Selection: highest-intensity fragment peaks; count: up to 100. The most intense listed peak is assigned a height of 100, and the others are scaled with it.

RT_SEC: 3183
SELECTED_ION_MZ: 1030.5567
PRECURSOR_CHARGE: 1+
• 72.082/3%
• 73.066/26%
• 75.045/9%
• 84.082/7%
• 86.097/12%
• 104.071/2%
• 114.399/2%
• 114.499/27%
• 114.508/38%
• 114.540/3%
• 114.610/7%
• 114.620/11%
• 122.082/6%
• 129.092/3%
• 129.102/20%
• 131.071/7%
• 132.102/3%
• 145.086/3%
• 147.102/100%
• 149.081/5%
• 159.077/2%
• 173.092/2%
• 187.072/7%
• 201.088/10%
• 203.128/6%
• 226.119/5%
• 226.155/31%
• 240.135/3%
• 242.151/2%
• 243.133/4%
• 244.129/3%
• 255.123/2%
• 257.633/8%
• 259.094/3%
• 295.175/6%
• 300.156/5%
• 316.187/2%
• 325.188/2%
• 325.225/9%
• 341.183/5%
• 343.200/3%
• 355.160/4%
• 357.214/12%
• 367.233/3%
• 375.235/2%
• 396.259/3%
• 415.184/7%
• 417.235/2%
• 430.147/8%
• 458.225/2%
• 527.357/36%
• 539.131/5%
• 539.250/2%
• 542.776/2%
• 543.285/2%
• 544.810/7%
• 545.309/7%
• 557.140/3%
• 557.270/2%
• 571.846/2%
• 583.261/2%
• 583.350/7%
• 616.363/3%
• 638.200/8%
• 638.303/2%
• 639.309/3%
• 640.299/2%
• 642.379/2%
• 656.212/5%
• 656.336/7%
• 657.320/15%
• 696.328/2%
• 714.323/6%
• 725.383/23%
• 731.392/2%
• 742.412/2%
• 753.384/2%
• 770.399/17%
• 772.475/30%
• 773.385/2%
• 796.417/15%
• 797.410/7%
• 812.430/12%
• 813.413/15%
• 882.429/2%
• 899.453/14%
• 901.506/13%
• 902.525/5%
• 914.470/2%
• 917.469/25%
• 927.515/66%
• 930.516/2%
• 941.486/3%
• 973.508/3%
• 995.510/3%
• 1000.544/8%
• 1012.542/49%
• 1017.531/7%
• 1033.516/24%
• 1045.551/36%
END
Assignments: 132.102 = y_1 +L, 375.235 = y_3 +RS, 772.475 = y_7, 901.506 = y_8 +E, 259.094 = b_2 +EE, 656.336 = b_6, 812.430 = b_7 +R, 899.453 = b_8 +S, 539.250 = b_5-18, 638.303 = b_6-18, 639.309 = b_6-17, 882.429 = b_8-17, 1012.542 = precursor-18, 72.082 = imm. V, 86.097 = imm. L/I
Match: EELQGVRSL
Conf.: 95%
Modifications: none
Precursor mass error: +3.8 ppm
Intensity explained: 16%
Backbone bonds with an ion: 5 of 8
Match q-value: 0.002
Observed mass: 1029.549 Da

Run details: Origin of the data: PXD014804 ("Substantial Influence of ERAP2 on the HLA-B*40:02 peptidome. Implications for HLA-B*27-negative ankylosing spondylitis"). organism=Homo sapiens. Conditions of this sample: strain: HMy2.C1R transfected with HLA-B*40:02; material: B lymphoblastoid cells; extract: HLA class I-bound peptides (W6/32 immunoaffinity, acid elution). The peptides under study were measured in the absence of a protease digestion step. Spectra were acquired by HCD fragmentation; the instrument was Q Exactive.